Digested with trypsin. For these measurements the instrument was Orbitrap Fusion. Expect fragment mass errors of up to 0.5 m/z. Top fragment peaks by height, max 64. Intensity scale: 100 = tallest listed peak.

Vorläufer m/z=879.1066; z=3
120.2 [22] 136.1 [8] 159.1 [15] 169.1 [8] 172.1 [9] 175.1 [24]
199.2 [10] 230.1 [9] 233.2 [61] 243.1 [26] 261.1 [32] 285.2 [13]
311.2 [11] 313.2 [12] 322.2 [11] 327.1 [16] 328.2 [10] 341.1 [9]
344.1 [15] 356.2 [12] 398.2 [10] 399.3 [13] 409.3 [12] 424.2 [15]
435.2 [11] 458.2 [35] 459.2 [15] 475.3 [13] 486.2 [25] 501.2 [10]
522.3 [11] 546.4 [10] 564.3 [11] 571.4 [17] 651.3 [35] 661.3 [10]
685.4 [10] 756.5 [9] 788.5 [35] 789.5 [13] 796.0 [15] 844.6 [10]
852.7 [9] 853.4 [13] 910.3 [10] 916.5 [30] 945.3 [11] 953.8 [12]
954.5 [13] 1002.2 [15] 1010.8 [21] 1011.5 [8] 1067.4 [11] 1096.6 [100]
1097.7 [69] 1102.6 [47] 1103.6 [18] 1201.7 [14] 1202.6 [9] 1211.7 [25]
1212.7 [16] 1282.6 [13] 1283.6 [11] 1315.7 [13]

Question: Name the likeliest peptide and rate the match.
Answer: FLAGNILSDGGFQNVWQHSELFR - 0.99

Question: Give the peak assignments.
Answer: 175.1 -> y1, 322.2 -> y2, 435.2 -> y3, 564.3 -> y4, 651.3 -> y5, 788.5 -> y6, 916.5 -> y7, 1102.6 -> y8, 1201.7 -> y9, 1315.7 -> y10, 796.0 -> y12²⁺, 910.3 -> y15²⁺, 953.8 -> y16²⁺, 1010.8 -> y17²⁺, 1067.4 -> y18²⁺, 261.1 -> b2, 661.3 -> b13²⁺, 243.1 -> b2-H2O, 486.2 -> b5-NH3, 233.2 -> a2, 475.3 -> a5, 159.1 -> W immonium, 789.5 -> y6 M+1, 1103.6 -> y8 M+1, 1202.6 -> y9 M+1

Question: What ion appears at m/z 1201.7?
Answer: m/z 1201.7 is labelled y9, which refers to the last 9 residues (VWQHSELFR), charge 1+.

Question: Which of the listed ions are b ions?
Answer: b2 and b13.